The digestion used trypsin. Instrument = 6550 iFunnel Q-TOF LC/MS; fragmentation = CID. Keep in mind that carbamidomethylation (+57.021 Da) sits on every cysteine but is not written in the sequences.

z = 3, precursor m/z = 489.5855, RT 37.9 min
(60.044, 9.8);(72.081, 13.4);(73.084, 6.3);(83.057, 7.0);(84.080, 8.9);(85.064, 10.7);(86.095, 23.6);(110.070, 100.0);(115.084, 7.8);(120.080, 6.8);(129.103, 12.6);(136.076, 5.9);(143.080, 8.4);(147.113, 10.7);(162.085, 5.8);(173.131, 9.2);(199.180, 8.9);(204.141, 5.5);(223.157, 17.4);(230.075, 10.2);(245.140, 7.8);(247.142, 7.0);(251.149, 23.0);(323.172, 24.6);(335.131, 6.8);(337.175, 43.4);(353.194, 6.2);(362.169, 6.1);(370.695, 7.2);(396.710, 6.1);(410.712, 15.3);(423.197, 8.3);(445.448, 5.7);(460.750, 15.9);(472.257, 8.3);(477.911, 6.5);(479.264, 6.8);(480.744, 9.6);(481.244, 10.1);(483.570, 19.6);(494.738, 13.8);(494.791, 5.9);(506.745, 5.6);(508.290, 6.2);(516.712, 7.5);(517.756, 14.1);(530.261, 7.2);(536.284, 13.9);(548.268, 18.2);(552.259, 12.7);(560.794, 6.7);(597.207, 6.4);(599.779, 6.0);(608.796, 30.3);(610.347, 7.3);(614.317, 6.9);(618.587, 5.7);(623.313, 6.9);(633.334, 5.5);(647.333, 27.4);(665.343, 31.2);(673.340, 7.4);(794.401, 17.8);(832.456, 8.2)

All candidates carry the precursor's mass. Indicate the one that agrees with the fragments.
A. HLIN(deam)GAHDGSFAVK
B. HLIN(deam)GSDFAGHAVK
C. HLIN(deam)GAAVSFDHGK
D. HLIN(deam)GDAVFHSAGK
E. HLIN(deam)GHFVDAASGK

E (HLIN(deam)GHFVDAASGK).

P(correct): 0.99
Fragment annotation: 147.113 y1; 548.268 y6; 647.333 y7; 794.401 y8; 494.738 y10 2+; 552.259 y11 2+; 608.796 y12 2+; 665.343 y13 2+; 251.149 b2; 479.264 b4; 536.284 b5; 673.340 b6; 337.175 b6 2+; 410.712 b7 2+; 517.756 b9 2+; 129.103 y1-H2O; 530.261 y6-H2O; 623.313 b12-H2O 2+; 223.157 a2; 508.290 a5; 247.142 int FV; 362.169 int FVD; 423.197 int IN(deam)GH; 60.044 Imm-S; 72.081 Imm-V; 84.080 Imm-K-NH3; 86.095 Imm-L/I; 110.070 Imm-H; 120.080 Imm-F